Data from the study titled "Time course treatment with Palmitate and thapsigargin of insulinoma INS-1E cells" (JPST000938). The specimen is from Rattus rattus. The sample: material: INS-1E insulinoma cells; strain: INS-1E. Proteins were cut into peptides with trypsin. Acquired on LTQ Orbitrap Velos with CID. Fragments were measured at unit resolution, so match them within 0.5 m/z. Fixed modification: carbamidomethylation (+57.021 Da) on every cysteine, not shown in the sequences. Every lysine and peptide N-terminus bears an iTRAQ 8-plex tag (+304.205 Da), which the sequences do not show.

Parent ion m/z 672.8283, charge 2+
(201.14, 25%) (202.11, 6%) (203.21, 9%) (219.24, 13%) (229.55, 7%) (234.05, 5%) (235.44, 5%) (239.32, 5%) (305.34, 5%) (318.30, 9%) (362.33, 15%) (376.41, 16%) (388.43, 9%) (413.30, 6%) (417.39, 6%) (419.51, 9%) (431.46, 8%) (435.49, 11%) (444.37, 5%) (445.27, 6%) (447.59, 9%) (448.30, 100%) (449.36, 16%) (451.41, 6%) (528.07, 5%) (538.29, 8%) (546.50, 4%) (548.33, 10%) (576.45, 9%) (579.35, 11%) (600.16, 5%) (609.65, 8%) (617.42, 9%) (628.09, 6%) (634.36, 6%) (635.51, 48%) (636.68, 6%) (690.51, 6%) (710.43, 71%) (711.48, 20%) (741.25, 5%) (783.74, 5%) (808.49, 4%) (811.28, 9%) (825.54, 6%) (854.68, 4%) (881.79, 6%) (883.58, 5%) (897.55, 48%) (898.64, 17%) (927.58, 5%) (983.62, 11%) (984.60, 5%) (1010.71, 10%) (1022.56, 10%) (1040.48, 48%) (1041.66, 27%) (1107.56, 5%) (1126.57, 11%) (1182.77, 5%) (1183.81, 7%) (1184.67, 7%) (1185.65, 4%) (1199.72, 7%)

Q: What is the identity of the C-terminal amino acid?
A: Residue: arginine (R).

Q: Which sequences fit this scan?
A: GTGDFDLCR (prob. 98%)

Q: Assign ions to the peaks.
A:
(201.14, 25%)[unassigned] (202.11, 6%)[unassigned] (203.21, 9%)[unassigned] (219.24, 13%)[unassigned] (229.55, 7%)[unassigned] (234.05, 5%)[unassigned] (235.44, 5%)[unassigned] (239.32, 5%)[unassigned] (305.34, 5%)[unassigned] (318.30, 9%)[y2-NH3+] (362.33, 15%)[b1+] (376.41, 16%)[unassigned] (388.43, 9%)[unassigned] (413.30, 6%)[y6++] (417.39, 6%)[unassigned] (419.51, 9%)[unassigned] (431.46, 8%)[unassigned] (435.49, 11%)[a2+] (444.37, 5%)[unassigned] (445.27, 6%)[unassigned] (447.59, 9%)[unassigned] (448.30, 100%)[y3+] (449.36, 16%)[y3+ M+1] (451.41, 6%)[unassigned] (528.07, 5%)[unassigned] (538.29, 8%)[unassigned] (546.50, 4%)[unassigned] (548.33, 10%)[unassigned] (576.45, 9%)[unassigned] (579.35, 11%)[unassigned] (600.16, 5%)[unassigned] (609.65, 8%)[unassigned] (617.42, 9%)[b4-H2O+] (628.09, 6%)[unassigned] (634.36, 6%)[unassigned] (635.51, 48%)[b4+] (636.68, 6%)[b4+ M+1] (690.51, 6%)[unassigned] (710.43, 71%)[y5+] (711.48, 20%)[y5+ M+1] (741.25, 5%)[unassigned] (783.74, 5%)[unassigned] (808.49, 4%)[y6-NH3+] (811.28, 9%)[unassigned] (825.54, 6%)[y6+] (854.68, 4%)[unassigned] (881.79, 6%)[unassigned] (883.58, 5%)[unassigned] (897.55, 48%)[b6+] (898.64, 17%)[b6+ M+1] (927.58, 5%)[unassigned] (983.62, 11%)[y8+] (984.60, 5%)[y8+ M+1] (1010.71, 10%)[b7+] (1022.56, 10%)[unassigned] (1040.48, 48%)[unassigned] (1041.66, 27%)[unassigned] (1107.56, 5%)[unassigned] (1126.57, 11%)[unassigned] (1182.77, 5%)[unassigned] (1183.81, 7%)[unassigned] (1184.67, 7%)[unassigned] (1185.65, 4%)[unassigned] (1199.72, 7%)[unassigned]

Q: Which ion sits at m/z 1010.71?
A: The identity of the m/z 1010.71 peak is b7+: the first 7 residues (GTGDFDL), charge 1+.

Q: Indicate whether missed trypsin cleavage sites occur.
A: Zero missed sites.

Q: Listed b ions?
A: b1, b4, b6 and b7.